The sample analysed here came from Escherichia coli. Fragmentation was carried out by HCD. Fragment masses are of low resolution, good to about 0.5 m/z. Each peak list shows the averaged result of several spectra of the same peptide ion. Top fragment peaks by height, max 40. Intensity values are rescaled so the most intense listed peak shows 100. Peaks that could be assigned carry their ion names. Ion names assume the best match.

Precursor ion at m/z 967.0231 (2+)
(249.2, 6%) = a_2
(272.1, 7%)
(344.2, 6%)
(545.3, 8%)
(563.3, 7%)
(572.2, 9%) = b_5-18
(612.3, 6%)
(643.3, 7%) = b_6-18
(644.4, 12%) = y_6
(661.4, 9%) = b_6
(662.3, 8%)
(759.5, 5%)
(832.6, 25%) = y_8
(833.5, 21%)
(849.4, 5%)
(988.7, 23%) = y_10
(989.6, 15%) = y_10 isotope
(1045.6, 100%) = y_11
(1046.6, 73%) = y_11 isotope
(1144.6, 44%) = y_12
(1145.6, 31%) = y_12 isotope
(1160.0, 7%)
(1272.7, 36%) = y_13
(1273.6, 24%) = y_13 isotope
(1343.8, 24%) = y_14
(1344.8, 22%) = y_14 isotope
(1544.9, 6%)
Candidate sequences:
1. EFIEAAQVGGVSTSGIVIR [90%]
PTMs: none | Formula: C85H141N23O28 | Intensity explained: 84% | From protein: Oligopeptide transport system permease protein OppC (oppC, P0AFH6) | Position in protein: 194-212 | Taxon: Escherichia coli